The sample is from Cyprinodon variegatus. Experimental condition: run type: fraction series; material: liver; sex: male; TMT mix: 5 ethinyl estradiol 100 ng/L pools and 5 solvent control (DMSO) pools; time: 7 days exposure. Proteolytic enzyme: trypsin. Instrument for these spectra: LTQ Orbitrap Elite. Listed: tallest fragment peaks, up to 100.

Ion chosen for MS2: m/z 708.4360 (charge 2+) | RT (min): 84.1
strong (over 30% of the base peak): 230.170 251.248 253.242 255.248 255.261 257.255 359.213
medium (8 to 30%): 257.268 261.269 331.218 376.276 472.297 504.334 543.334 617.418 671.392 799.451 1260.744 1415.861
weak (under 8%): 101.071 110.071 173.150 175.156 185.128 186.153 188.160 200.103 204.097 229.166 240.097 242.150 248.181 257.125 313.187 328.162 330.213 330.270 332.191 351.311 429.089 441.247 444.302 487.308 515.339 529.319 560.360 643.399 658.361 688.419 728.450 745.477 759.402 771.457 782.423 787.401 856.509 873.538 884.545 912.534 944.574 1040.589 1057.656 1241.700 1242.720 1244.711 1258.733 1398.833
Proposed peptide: [TMT6plex]-ELAQQIQK[TMT6plex] (possible, 55%); else [TMT6plex]-ELAQQLQK[TMT6plex] (possible, 40%)
Observed mass: 1414.857 Da
Ions assigned, assuming the first:
376.276,y1+
504.334,y2+
617.418,y3+
745.477,y4+
873.538,y5+
944.574,y6+
1057.656,y7+
359.213,b1+
472.297,b2+
543.334,b3+
671.392,b4+
799.451,b5+
912.534,b6+
1040.589,b7+
487.308,y2-NH3+
728.450,y4-NH3+
856.509,y5-NH3+
782.423,b5-NH3+
331.218,a1+
444.302,a2+
515.339,a3+
643.399,a4+
771.457,a5+
884.545,a6+
1415.861,parent+
313.187,int(LAQ)
328.162,int(AQQ)
441.247,int(LAQQ)
101.071,imm Q
230.170,cleaved tag